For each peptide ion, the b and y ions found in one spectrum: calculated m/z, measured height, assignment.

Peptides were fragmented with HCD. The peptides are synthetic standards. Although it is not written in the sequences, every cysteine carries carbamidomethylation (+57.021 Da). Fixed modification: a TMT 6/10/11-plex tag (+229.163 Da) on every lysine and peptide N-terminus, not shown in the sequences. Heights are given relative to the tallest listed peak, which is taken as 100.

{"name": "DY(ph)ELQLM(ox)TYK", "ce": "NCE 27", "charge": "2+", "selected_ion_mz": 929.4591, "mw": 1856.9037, "mz_array": [345.197, 376.276, 539.339, 588.227, 640.387, 717.269, 787.422, 830.353, 900.506, 958.412, 1028.565, 1071.496, 1141.649, 1218.531, 1482.642], "intensity_array": [54, 100, 63, 18, 62, 56, 39, 60, 42, 82, 22, 43, 17, 15, 6], "ion": ["b1", "y1", "y2", "b2", "y3", "b3", "y4", "b4", "y5", "b5", "y6", "b6", "y7", "b7", "b9"]}

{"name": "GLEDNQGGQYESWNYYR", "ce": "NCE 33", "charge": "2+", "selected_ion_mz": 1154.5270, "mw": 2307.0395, "mz_array": [175.119, 287.192, 338.182, 400.276, 501.246, 529.318, 615.289, 644.345, 758.388, 801.368, 886.447, 888.400, 943.468, 1000.490, 1017.442, 1128.548, 1291.612, 1365.586, 1420.654, 1422.607, 1664.709, 1779.736], "intensity_array": [31, 31, 15, 27, 7, 34, 6, 100, 20, 8, 29, 38, 14, 6, 7, 23, 6, 5, 21, 16, 30, 6], "ion": ["y1", "b1", "y2", "b2", "y3", "b3", "y4", "b4", "b5", "y5", "b6", "y6", "b7", "b8", "y7", "b9", "b10", "y10", "b11", "y11", "y13", "y14"]}

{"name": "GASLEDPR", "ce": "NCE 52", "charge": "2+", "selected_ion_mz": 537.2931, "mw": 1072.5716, "mz_array": [175.119, 272.172, 287.192, 358.229, 445.261, 558.345, 687.387, 802.414], "intensity_array": [95, 100, 13, 12, 18, 5, 3, 2], "ion": ["y1", "y2", "b1", "b2", "b3", "b4", "b5", "b6"]}

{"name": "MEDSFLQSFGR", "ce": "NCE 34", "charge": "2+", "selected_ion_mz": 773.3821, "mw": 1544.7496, "mz_array": [175.119, 232.140, 361.211, 379.209, 466.241, 490.253, 594.299, 605.280, 692.312, 707.383, 839.381, 854.452, 941.484, 952.465, 1056.511, 1080.523, 1167.555, 1185.553, 1314.624, 1371.645], "intensity_array": [25, 9, 26, 9, 16, 24, 9, 100, 22, 8, 59, 8, 95, 41, 23, 22, 13, 26, 3, 14], "ion": ["y1", "y2", "b1", "y3", "y4", "b2", "y5", "b3", "b4", "y6", "b5", "y7", "y8", "b6", "y9", "b7", "b8", "y10", "b9", "b10"]}

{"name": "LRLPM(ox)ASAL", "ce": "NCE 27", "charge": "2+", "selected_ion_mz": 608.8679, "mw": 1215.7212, "mz_array": [132.102, 203.139, 290.171, 343.254, 361.208, 428.767, 464.286, 499.355, 507.802, 543.321, 605.296, 612.439, 856.528, 927.565, 1014.597], "intensity_array": [6, 11, 4, 5, 2, 8, 9, 4, 41, 100, 10, 10, 3, 3, 5], "ion": ["y1", "y2", "y3", "b1", "y4", "b5++", "b6++", "b2", "b7++", "b8++", "y6", "b3", "b5", "b6", "b7"]}

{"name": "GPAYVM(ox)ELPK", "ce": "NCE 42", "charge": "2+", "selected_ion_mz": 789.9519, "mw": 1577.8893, "mz_array": [287.192, 376.276, 384.244, 455.282, 473.328, 586.413, 618.345, 715.455, 717.413, 864.449, 993.491], "intensity_array": [31, 20, 5, 32, 100, 12, 42, 6, 19, 1, 2], "ion": ["b1", "y1", "b2", "b3", "y2", "y3", "b4", "y4", "b5", "b6", "b7"]}

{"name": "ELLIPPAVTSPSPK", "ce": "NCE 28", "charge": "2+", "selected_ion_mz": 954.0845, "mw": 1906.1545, "mz_array": [359.213, 472.297, 473.328, 585.381, 605.356, 657.413, 698.465, 744.445, 795.518, 845.493, 944.561, 1112.651, 1209.704, 1322.788], "intensity_array": [5, 7, 8, 35, 29, 10, 100, 4, 2, 4, 2, 3, 39, 2], "ion": ["b1", "b2", "y2", "b3", "y10++", "y4", "b4", "y5", "b5", "y6", "y7", "y9", "y10", "y11"]}

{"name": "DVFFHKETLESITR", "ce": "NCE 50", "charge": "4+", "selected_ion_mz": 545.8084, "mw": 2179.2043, "mz_array": [175.119, 276.167, 345.197, 389.251, 411.578, 438.234, 444.266, 454.592, 476.283, 591.334, 605.325, 653.382, 681.385, 718.409, 738.402, 819.457, 875.461, 948.500], "intensity_array": [37, 8, 100, 4, 3, 3, 85, 1, 20, 80, 11, 3, 1, 5, 31, 5, 3, 4], "ion": ["y1", "y2", "b1", "y3", "b6+++", "b5++", "b2", "b7+++", "y4", "b3", "y5", "y9++", "b7++", "y6", "b4", "y7", "b5", "y8"]}

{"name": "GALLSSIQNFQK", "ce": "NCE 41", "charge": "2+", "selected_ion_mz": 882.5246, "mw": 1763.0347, "mz_array": [287.192, 358.229, 376.276, 471.313, 504.334, 584.397, 651.403, 671.429, 739.432, 758.461, 765.446, 871.545, 893.504, 999.604, 1006.588, 1093.620, 1113.646, 1180.652, 1260.715, 1293.736, 1388.774, 1406.820], "intensity_array": [33, 97, 51, 100, 28, 56, 21, 41, 1, 44, 18, 13, 13, 15, 4, 6, 11, 8, 3, 3, 1, 2], "ion": ["b1", "b2", "y1", "b3", "y2", "b4", "y3", "b5", "y11++", "b6", "y4", "b7", "y5", "b8", "y6", "y7", "b9", "y8", "b10", "y9", "b11", "y10"]}

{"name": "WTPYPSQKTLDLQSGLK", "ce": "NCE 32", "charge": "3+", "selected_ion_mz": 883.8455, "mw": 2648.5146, "mz_array": [376.276, 416.250, 489.360, 517.297, 546.381, 633.413, 723.911, 761.472, 774.435, 777.413, 780.990, 830.977, 845.019, 874.556, 888.490, 937.062, 945.032, 989.583, 1018.593, 1067.120, 1089.557, 1102.667, 1117.643, 1137.630, 1203.715], "intensity_array": [77, 100, 5, 79, 30, 50, 13, 23, 10, 33, 10, 7, 6, 61, 54, 57, 5, 28, 6, 45, 6, 16, 16, 5, 20], "ion": ["y1", "b1", "y2", "b2", "y3", "y4", "b8++", "y5", "b9++", "b4", "y10++", "b10++", "y11++", "y6", "b11++", "y13++", "b12++", "y7", "y14++", "y15++", "b7", "y8", "y16++", "b16++", "y9"]}

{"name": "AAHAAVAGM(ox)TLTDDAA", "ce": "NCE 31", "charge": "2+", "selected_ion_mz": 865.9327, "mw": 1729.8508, "mz_array": [301.207, 439.756, 509.303, 513.274, 563.797, 580.340, 620.339, 651.378, 728.377, 750.446, 785.890, 821.483, 878.505, 1025.540], "intensity_array": [19, 65, 33, 61, 100, 37, 25, 53, 20, 91, 71, 85, 24, 23], "ion": ["b1", "b8++", "b3", "b9++", "b10++", "b4", "b11++", "b5", "b13++", "b6", "b14++", "b7", "b8", "b9"]}